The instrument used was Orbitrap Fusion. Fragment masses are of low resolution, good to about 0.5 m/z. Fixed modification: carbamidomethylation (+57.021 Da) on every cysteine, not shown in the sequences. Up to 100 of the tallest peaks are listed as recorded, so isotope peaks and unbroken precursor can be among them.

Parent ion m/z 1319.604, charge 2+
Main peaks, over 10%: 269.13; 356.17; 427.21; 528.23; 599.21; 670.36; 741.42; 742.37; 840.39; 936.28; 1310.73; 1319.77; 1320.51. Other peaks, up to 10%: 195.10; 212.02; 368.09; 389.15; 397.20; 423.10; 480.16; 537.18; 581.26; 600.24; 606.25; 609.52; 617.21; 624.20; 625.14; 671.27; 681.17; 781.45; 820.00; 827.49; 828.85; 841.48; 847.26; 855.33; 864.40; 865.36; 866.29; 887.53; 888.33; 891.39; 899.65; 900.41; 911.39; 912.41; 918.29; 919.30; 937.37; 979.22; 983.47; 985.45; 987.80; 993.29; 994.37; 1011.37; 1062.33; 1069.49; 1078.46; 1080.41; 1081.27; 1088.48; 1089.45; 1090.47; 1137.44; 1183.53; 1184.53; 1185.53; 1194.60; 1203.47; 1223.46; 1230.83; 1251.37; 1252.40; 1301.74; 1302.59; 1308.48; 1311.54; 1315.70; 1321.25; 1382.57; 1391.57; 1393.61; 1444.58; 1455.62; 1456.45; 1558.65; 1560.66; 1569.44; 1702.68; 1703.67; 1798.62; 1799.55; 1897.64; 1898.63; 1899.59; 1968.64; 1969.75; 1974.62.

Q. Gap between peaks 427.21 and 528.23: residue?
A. A difference of 101.02 is observed; it matches threonine (T), residue mass 101.05.

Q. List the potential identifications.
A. HGGGGGGGSGPSAGSGGGGFGGSAAVAAATASGGK(+8.01), probability 0.99

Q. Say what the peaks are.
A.
ion	m/z
y2	212.02
y3	269.13
y4	356.17
y5	427.21
y6	528.23
y7	599.21
y8	670.36
y9	741.42
y10	840.39
y11	911.39
y13	1069.49
y15	1183.53
y18	1444.58
y20	1558.65
y22	1702.68
y23 2+	887.53
b6	423.10
b7	480.16
b8	537.18
b9	624.20
b10	681.17
b13	936.28
b14	993.29
b15	1080.41
b16	1137.44
b18	1251.37
b19	1308.48
b20	1455.62
b22	1569.44
b24 2+	864.40
b25	1798.62
b26	1897.64
y7-H2O	581.26
b9-H2O	606.25
b12-H2O	847.26
b13-H2O	918.29
b15-H2O	1062.33
a18	1223.46
p-H2O 2+	1310.73
y7 iso1	600.24
y8 iso1	671.27
y9 iso1	742.37
y10 iso1	841.48
y11 iso1	912.41
b13 iso1	937.37
b15 iso1	1081.27
y15 iso1	1184.53
b18 iso1	1252.40
b20 iso1	1456.45
y22 iso1	1703.67
b25 iso1	1799.55
b26 iso1	1898.63

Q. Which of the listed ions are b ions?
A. b6, b7, b8, b9, b10, b13, b14, b15, b16, b18, b19, b20, b22, b24, b25 and b26.

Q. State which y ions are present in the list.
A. y2, y3, y4, y5, y6, y7, y8, y9, y10, y11, y13, y15, y18, y20, y22 and y23.

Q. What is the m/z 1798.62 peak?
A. Ion b25 is the peak at m/z 1798.62: the first 25 residues (HGGGGGGGSGPSAGSGGGGFGGSAA), charge 1+.

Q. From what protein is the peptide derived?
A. Polycomb protein SUZ12 (SUZ12, Q15022), residues 6 to 40.